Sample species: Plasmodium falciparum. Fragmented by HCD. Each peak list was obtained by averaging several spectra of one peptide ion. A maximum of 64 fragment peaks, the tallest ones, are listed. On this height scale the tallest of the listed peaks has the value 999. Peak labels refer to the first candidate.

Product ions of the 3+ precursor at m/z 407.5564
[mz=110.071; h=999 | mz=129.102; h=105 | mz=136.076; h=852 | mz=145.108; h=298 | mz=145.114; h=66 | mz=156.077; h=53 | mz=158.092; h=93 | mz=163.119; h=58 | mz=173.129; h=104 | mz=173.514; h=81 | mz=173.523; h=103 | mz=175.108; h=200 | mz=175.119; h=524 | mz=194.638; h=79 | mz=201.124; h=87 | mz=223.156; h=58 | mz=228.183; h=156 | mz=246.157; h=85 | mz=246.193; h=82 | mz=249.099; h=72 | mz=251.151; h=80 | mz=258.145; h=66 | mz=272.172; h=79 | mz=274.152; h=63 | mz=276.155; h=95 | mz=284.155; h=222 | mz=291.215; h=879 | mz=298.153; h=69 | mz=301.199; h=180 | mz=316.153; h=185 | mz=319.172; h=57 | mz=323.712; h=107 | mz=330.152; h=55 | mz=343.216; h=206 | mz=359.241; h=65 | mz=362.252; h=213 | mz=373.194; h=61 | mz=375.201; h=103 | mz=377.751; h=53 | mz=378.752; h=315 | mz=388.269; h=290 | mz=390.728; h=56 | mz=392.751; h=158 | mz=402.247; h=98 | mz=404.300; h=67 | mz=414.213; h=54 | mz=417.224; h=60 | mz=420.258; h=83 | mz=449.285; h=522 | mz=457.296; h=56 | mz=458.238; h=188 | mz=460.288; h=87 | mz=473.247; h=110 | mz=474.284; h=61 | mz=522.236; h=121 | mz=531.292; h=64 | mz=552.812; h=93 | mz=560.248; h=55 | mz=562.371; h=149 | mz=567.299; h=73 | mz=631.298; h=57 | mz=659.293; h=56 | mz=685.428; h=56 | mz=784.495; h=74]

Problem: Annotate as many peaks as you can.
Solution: y1 +K[iTRAQ4plex] (291.215) | y2 +A (362.252) | y3 +S (449.285) | y4 +L (562.371) | b1 +[iTRAQ4plex]-E (274.152) | b2 +T (375.201) | b3 +M[Oxidation] (522.236) | b4 +H (659.293) | b4^2 (330.152) | b3-CH4SO (458.238) | a1 (246.157) | a4 (631.298) | H immonium (110.071) | tag ion (145.108)

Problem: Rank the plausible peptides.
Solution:
- [iTRAQ4plex]-ETM[Oxidation]HLSAK[iTRAQ4plex]	confident, 99%

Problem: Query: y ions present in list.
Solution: y1, y2, y3 and y4.